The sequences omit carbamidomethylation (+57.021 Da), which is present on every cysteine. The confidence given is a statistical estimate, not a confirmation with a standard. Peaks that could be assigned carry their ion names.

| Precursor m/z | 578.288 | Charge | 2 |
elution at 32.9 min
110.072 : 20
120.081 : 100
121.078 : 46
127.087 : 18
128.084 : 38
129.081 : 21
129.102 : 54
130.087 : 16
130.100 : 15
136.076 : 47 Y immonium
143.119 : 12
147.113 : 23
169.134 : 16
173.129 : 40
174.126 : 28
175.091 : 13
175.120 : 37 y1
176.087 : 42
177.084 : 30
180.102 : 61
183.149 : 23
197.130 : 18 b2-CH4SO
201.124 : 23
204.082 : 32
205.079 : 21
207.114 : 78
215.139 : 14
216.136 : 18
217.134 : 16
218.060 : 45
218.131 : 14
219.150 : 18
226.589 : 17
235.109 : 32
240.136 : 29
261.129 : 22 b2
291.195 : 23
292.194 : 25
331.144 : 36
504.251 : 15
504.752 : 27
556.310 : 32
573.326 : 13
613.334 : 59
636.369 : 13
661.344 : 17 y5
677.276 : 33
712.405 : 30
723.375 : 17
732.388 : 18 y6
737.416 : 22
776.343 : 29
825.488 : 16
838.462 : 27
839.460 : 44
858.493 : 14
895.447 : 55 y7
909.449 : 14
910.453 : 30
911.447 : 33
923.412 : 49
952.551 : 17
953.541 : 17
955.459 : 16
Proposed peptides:
- LM(ox)YAQLMNR (prob. 0.90)
Mods: oxidation on M2 | Bond coverage: 4 of 8 | Observed mass: 1154.561 Da | Order taken from the database: L1-M2, Q5-N8
Another precursor seems to contribute: GCLLVGPPGTGK, charge 2, m/z 578.31; its peaks: y1 147.113, b2 218.060, b3 331.144, y6 556.310, y7 613.334, y8 712.405, y9 825.488

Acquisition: The material is from Arabidopsis thaliana. Sample details: strain: Col-0; genotype: wild type; treatment: 15N metabolic labelling. Digestion enzyme: trypsin. Tandem mass spectra were obtained on Orbitrap Exploris 240 by means of HCD fragmentation.